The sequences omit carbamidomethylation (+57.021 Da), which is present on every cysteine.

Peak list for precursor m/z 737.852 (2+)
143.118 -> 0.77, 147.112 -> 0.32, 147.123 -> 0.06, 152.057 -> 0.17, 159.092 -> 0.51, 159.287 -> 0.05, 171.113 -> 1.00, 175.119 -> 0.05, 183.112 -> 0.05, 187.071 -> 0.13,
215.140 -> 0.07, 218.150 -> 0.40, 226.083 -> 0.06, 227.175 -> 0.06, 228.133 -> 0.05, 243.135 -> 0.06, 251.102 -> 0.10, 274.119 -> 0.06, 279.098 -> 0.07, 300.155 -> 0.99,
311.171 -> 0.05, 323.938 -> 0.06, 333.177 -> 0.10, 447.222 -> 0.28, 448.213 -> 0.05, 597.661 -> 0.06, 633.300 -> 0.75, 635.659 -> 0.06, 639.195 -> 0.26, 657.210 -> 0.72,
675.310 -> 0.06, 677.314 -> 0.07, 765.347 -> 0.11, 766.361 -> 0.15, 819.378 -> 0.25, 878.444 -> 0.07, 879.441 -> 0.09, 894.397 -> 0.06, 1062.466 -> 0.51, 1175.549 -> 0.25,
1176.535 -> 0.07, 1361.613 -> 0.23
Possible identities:
* LGELS(fo)QWWNDAK (90%)
Theoretical neutral mass: 1473.6888 Da
Intensity explained: 71%
Bonds covered: 10 of 11
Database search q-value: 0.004
Neutral mass: 1473.689 Da
Order taken from the database: S5-Q6
Ion assignments: a2 143.12, y1 147.11, Imm-W 159.09, b2 171.11, internal-GE 187.07, internal-EL-28 215.14, y2 218.15, internal-EL 243.14, b3 300.16, y3 333.18, y4 447.22, y5 633.30, y6 819.38, y8 1062.47, y9 1175.55, y11 1361.61

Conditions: Source organism: Caenorhabditis elegans. Recorded for this sample: material: whole worm lysate, RNA bait pulldown; time: gravid adult; medium: NGM plates with E. coli HB101. Digestion: trypsin. Acquisition was done on Q Exactive. The peak lists were processed by MaxQuant, which moves fragments of known charge to their 1+ m/z.